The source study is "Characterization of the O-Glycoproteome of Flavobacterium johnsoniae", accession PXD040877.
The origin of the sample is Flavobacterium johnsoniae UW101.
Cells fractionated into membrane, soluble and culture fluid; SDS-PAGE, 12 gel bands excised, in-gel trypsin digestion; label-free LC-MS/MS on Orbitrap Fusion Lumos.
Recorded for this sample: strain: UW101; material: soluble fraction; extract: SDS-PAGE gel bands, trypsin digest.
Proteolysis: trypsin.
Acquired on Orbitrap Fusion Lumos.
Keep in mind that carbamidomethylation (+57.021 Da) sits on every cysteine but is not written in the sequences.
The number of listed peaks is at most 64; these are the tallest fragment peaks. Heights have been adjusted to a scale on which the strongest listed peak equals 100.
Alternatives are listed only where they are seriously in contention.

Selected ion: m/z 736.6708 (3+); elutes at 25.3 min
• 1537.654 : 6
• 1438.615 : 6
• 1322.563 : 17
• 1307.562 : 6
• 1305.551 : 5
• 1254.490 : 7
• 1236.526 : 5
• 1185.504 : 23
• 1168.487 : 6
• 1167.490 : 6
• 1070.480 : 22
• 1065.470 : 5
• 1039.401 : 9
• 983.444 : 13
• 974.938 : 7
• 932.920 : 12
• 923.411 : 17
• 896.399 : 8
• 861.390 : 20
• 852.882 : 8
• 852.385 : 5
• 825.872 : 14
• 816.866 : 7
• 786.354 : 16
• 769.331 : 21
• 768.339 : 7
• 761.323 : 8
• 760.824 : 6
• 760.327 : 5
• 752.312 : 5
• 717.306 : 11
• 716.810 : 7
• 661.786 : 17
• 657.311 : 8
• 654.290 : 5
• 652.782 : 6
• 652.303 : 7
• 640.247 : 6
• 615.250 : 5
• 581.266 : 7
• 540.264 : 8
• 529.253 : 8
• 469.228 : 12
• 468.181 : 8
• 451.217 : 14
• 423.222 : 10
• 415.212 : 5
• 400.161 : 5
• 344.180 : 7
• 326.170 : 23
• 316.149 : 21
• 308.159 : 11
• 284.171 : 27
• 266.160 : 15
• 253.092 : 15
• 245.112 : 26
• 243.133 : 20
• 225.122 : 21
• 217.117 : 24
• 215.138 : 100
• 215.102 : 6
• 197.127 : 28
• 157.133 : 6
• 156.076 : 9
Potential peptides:
1) ELTE[Methyl]ALSQHDFHEQNMHK (strong, 90%)
PTMs: methylation on E4 | Precursor mass error: -7.2 ppm | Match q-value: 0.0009 | Protein: 2,3-bisphosphoglycerate-independent phosphoglycerate mutase (gpmI, A5FJ26) | Protein's organism: Flavobacterium johnsoniae | Neutral mass: 2206.991 Da
Peak identities: y2 (284.171), y3 (415.212), y4 (529.253), y5 (657.311), y6 (786.354), y7 (923.411), y8 (1070.480), y9 (1185.504), y10 (1322.563), y10 2+ (661.786), y12 (1537.654), y12 2+ (769.331), y13 2+ (825.872), y14 2+ (861.390), y15 2+ (932.920), y16 2+ (983.444), b2 (243.133), b3 (344.180), y2-H2O (266.160), y6-H2O (768.339), y9-H2O (1167.490), y9-NH3 (1168.487), y10-H2O 2+ (652.782), y11-H2O 2+ (716.810), y11-NH3 2+ (717.306), y12-H2O 2+ (760.327), y12-NH3 2+ (760.824), y13-H2O 2+ (816.866), y14-H2O 2+ (852.385), y14-NH3 2+ (852.882), y16-NH3 2+ (974.938), b2-H2O (225.122), b3-H2O (326.170), b4-H2O (469.228), b5-H2O (540.264), a2 (215.138), internal-E[Methyl]A (215.102), internal-TE[Methyl]-CO (217.117), internal-TE[Methyl] (245.112), internal-HD (253.092), internal-TE[Methyl]A (316.149), internal-HDF (400.161), internal-SQHD (468.181), y12-NH3 2+ isotope (761.323)